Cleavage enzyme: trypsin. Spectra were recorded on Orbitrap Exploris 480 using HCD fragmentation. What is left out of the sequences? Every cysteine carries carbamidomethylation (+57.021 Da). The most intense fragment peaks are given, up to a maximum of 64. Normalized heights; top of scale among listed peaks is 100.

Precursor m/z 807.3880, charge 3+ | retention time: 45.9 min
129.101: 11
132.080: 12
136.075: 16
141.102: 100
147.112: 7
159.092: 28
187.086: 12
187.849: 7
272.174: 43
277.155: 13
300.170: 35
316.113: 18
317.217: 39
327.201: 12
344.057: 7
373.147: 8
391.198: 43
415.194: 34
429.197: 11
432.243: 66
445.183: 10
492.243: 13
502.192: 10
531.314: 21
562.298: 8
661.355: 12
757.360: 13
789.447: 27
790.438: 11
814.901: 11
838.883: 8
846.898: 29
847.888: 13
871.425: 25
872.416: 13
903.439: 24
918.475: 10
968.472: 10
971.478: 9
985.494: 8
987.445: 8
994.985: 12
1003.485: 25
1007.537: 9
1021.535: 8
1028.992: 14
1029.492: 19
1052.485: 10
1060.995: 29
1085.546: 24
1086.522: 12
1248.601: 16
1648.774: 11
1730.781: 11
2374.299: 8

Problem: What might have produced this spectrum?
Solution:
1) IWDAELGNCLYTINHQTPM(ox)K (confidence 90%)

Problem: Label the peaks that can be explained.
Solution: {"y1": 147.112, "y3": 391.198, "y4": 492.243, "y6": 757.360, "y7": 871.425, "y9": 1085.546, "y10": 1248.601, "y14(2+)": 846.898, "y15(2+)": 903.439, "y17(2+)": 1003.485, "y18(2+)": 1060.995, "b2": 300.170, "b3": 415.194, "y1-H2O": 129.101, "y3-CH4SO": 327.201, "y9-CH4SO": 1021.535, "y17-CH4SO(2+)": 971.478, "y18-CH4SO(2+)": 1028.992, "y18-NH3(2+)": 1052.485, "a2": 272.174, "int(LY)": 277.155, "int(DAE)": 316.113, "int(WDA)": 373.147, "int(DAEL)": 429.197, "int(LGNC)": 445.183, "int(WDAE)": 502.192, "imm(Y)": 136.075, "imm(W)": 159.092, "y18-CH4SO(2+) M+1": 1029.492}

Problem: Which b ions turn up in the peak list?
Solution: b2 and b3.

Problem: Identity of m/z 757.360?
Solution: Identity of m/z 757.360: y6 - the last 6 residues (HQTPMK), charge 1+.

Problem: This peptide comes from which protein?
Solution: Eukaryotic translation initiation factor 3 subunit I (eif-3.I, Q965S8), residues 78 to 97.

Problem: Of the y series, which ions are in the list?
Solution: y1, y3, y4, y6, y7, y9, y10, y14, y15, y17 and y18.